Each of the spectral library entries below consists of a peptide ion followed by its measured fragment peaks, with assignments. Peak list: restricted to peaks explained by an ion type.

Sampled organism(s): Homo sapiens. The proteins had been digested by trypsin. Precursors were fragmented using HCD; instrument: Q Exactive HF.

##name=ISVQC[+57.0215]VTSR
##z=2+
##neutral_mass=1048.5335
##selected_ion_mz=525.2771
101.0713 ... 23% [imm. Q]
173.1285 ... 16% [a2]
175.1189 ... 56% [y1]
201.1231 ... 23% [b2]
262.1508 ... 100% [y2]
363.1984 ... 21% [y3]
425.2121 ... 18% [y7++]
622.2955 ... 34% [y5]
750.3550 ... 39% [y6]
849.4194 ... 20% [y7]
936.4517 ... 37% [y8]
Confidence in the match: confident

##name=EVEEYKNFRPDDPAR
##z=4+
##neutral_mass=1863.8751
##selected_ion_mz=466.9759
102.0554 ... 31% [a1]
120.0810 ... 33% [imm. F]
136.0758 ... 43% [imm. Y]
172.1081 ... 7% [y3++]
175.1189 ... 40% [y1]
201.1231 ... 22% [a2]
211.1079 ... 16% [b2-H2O]
229.1314 ... 8% [y2-NH3]
246.1558 ... 6% [y2]
326.1813 ... 6% [y3-NH3]
343.2086 ... 100% [y3]
458.2325 ... 6% [y4]
487.2464 ... 17% [y8++]
544.2675 ... 39% [y9++]
608.3132 ... 16% [y10++]
670.3138 ... 9% [y6]
689.8455 ... 9% [y11++]
Confidence in the match: confident

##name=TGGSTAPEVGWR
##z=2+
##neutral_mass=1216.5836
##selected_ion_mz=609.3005
102.0549 ... 15% [imm. E]
159.0762 ... 25% [b2]
175.1192 ... 41% [y1]
216.0977 ... 23% [b3]
372.1938 ... 13% [y6++]
517.2897 ... 13% [y4]
743.3835 ... 100% [y6]
814.4185 ... 26% [y7]
915.4627 ... 16% [y8]
Confidence in the match: confident